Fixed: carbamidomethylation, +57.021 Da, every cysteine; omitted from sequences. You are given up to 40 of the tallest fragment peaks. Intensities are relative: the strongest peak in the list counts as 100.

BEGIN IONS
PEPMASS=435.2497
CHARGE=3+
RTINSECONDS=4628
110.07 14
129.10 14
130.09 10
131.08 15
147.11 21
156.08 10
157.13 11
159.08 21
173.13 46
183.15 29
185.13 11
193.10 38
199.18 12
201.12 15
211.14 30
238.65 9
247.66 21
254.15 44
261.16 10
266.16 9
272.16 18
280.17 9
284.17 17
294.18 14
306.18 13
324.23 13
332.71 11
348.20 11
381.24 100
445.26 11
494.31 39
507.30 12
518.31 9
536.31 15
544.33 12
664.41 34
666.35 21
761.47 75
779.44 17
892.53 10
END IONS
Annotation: 494.31 [y4], 147.11 [y1], 247.66 [y4 2+], 666.35 [y6], 779.44 [y7], 284.17 [y2], 110.07 [immonium H], 129.10 [y1-H2O], 324.23 [int PLI], 507.30 [b6-H2O], 348.20 [int PLH], 130.09 [y1-NH3], 892.53 [y8], 266.16 [y2-H2O]
Top candidate: GGSPLILGDPLHK (99%)
PTMs: none | Chemical formula: C59H98N16O17 | Species: Homo sapiens | Precursor neutral mass: 1302.727 Da

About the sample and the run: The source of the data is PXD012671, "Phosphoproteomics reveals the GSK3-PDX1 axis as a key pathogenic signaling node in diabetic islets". The study covers Homo sapiens and Mus musculus. Sample details: material: pancreatic islets. Enzyme: trypsin. Acquired on Q Exactive with HCD.